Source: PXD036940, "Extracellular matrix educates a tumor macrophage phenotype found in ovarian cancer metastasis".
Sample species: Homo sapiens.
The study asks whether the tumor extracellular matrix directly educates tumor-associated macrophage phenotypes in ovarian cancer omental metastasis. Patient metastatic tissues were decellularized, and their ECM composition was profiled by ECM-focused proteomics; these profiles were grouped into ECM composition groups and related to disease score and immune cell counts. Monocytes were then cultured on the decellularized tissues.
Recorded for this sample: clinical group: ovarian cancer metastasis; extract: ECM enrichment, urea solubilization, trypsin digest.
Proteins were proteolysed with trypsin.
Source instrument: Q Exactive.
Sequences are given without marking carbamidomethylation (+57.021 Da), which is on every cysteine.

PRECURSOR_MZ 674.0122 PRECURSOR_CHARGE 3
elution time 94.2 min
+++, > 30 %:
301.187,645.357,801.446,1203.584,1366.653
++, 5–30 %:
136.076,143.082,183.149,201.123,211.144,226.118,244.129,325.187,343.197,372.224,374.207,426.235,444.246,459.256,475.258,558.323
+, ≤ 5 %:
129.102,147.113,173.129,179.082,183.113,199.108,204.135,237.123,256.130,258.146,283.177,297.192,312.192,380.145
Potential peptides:
1. [Carbamyl]-VTVTPIYTDGEGVSVSAPGK - leaning, 80%
Ion assignments: y1-H2O = 129.102; Y immonium = 136.076; b1 = 143.082; y1 = 147.113; internal TV-CO = 173.129; internal TV-H2O = 183.113; internal PI-CO = 183.149; internal TP = 199.108; internal TV = 201.123; y2 = 204.135; internal PI = 211.144; b2-H2O = 226.118; b2 = 244.129; internal SAP = 256.130; internal VSA = 258.146; y3-H2O = 283.177; y3 = 301.187; internal TPI = 312.192; b3-H2O = 325.187; b3 = 343.197; y4 = 372.224; internal PIY = 374.207; internal YTD = 380.145; b4-H2O = 426.235; b4 = 444.246; y5 = 459.256; internal TPIY = 475.258; y6 = 558.323; y7 = 645.357; y9 = 801.446; y13 = 1203.584; y14 = 1366.653